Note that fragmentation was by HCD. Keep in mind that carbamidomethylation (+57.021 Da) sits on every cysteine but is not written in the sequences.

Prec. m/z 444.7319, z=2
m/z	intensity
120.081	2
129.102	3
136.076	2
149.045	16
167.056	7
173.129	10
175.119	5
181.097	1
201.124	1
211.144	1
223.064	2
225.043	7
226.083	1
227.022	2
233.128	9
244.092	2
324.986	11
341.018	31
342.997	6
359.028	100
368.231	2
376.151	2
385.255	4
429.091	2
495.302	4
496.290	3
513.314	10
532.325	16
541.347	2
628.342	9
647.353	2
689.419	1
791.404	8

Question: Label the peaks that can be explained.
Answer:
- y1, 175.119
- y3, 385.255
- y4, 513.314
- y5, 628.342
- y6, 791.404
- b3, 376.151
- y3-NH3, 368.231
- y4-H2O, 495.302
- y4-NH3, 496.290
- a2, 233.128
- immonium Y, 136.076

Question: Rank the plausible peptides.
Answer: PYDQPLR, confident, 99%

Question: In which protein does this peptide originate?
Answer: Probable serine carboxypeptidase CPVL (CPVL, Q9H3G5), residues 451 to 457.

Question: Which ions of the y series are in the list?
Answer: y1, y3, y4, y5 and y6.